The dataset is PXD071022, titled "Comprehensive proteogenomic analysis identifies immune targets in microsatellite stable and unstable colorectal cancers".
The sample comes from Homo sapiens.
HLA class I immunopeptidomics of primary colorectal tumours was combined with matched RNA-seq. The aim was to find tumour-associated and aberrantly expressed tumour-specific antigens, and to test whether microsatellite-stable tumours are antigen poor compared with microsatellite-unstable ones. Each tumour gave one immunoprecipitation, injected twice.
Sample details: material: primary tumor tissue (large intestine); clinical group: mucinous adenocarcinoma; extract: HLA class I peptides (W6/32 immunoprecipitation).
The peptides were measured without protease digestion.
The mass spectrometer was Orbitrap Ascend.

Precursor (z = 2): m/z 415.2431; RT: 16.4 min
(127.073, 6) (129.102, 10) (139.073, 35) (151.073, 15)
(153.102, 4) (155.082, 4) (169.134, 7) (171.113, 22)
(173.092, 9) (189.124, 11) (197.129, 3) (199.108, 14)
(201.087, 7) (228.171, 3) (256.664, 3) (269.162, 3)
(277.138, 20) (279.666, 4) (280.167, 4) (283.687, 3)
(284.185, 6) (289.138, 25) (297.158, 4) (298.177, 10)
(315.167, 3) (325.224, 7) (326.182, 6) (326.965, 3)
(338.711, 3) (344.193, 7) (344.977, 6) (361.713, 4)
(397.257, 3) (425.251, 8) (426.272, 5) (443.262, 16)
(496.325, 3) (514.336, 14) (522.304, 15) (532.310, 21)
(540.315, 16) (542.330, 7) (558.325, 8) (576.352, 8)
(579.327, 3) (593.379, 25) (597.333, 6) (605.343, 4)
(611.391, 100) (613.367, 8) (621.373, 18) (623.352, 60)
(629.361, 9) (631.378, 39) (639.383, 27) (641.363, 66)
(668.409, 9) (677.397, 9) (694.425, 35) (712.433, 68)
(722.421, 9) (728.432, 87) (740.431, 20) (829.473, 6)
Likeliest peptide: TPVKGGTVA
Confidence: 99%
Modified residues: none
Formula: C36H64N10O12
Calculated mass: 828.4705 Da
Precursor error: +1.4 ppm
Explained intensity: 51%
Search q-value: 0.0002
Order not fixed by the main ion series: none
Peak labels: y2 = 189.124, y6 = 532.310, y7 = 631.378, y8 = 728.432, b2 = 199.108, b3 = 298.177, b4 = 426.272, b6 = 540.315, b7 = 641.363, b8 = 740.431, y7-H2O = 613.367, b3-H2O = 280.167, b6-H2O = 522.304, b7-H2O = 623.352, b8-H2O = 722.421, b8-H2O^2 = 361.713, a2 = 171.113, a8 = 712.433, int(PV-CO) = 169.134, int(PV) = 197.129, int(VK) = 228.171, int(GGTV) = 315.167, int(PVK) = 325.224, int(KGGT) = 344.193